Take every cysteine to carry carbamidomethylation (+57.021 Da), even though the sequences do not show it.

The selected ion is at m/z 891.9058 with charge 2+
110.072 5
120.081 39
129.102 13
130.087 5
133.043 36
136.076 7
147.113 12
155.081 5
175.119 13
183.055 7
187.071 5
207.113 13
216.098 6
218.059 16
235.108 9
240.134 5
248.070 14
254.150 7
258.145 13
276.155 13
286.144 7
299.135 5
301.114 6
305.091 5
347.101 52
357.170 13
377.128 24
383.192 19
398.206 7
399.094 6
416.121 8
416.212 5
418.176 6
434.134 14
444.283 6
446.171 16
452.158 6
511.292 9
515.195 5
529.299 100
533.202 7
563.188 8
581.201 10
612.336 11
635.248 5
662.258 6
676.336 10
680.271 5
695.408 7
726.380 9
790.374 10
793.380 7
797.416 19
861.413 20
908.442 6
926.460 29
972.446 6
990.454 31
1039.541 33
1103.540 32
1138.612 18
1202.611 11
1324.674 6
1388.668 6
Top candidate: FSCGEVIEANM[+15.9949]PGVEK (0.99)
PTMs: oxidation on M11
Molecular formula: C75H119N19O27S2
Theoretical neutral mass: 1781.7964 Da
Precursor mass error: +0.4 ppm
Bonds covered: 12 of 15
Residues whose order the peaks leave open: F1-S2, P12-V14
Fragment ions:
* 529.299 = y5
* 347.101 = internal-CGE
* 120.081 = imm(F)
* 133.043 = imm(C(cam))
* 1039.541 = y10-CH4SO
* 1103.540 = y10
* 990.454 = y9
* 926.460 = y9-CH4SO
* 377.128 = b3-H2O
* 861.413 = y8
* 797.416 = y8-CH4SO
* 383.192 = internal-PGVE
* 1138.612 = y11-CH4SO
* 218.059 = internal-CG
* 446.171 = internal-CGEV
* 248.070 = internal-SC
* 434.134 = internal-SCGE
* 207.113 = a2
* 258.145 = y2-H2O
* 276.155 = y2
* 129.102 = y1-H2O
* 147.113 = y1
* 612.336 = y6-CH4SO
* 1202.611 = y11
* 581.201 = b5
* 790.374 = y7
* 676.336 = y6
* 511.292 = y5-H2O
* 235.108 = b2
* 726.380 = y7-CH4SO
* 563.188 = b5-H2O
* 254.150 = internal-PGV
* 1388.668 = y13
* 452.158 = b4
* 972.446 = y9-H2O
* 662.258 = b6-H2O
* 1324.674 = y13-CH4SO
* 187.071 = internal-GE
* 305.091 = internal-SCG
* 680.271 = b6
* 155.081 = internal-PG
* 130.087 = y1-NH3

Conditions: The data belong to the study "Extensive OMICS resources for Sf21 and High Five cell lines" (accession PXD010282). Species listed for the study: Spodoptera frugiperda and Trichoplusia ni. Sample conditions: strain: Sf21; material: cells; extract: tryptic peptides, high pH reversed-phase prefractionated; method: MaxQuant Andromeda peak list, HCD FTMS. The peptides result from digestion with trypsin. The peak lists were processed by MaxQuant, which moves fragments of known charge to their 1+ m/z.